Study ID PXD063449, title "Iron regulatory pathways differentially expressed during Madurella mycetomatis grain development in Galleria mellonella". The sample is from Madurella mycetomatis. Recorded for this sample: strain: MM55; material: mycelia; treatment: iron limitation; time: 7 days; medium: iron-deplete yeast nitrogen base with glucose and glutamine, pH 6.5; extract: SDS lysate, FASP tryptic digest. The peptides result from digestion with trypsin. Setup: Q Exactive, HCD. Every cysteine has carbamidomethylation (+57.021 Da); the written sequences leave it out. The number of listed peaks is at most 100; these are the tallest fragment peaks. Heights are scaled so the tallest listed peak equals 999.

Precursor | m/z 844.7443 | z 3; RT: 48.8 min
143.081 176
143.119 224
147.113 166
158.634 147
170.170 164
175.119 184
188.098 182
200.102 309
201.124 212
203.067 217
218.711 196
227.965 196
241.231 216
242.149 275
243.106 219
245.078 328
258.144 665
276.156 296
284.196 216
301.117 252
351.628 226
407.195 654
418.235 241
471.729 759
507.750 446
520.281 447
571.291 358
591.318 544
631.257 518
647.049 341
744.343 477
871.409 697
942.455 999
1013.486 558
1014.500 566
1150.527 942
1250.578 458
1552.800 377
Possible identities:
  KLEAEDGQAAAGAAVSDEEVALMEK [highly likely]
Error: +2.0 ppm
Matched intensity: 59%
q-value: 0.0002
Source protein: Nucleoporin NUP120 (MMYC01_203021, A0A175W9D5)
Measured neutral mass: 2531.211 Da
Marked peaks:
  143.08 internal-AA
  147.11 y1
  200.10 internal-QA
  203.07 internal-SD
  242.15 internal-AAV
  245.08 internal-ED
  258.14 y2-H2O
  276.16 y2
  284.20 internal-VAL
  301.12 internal-DGQ
  407.20 y3
  471.73 b9(2+)
  520.28 y4
  591.32 y5
  871.41 b8
  942.46 b9
  1013.49 b10
  1150.53 y10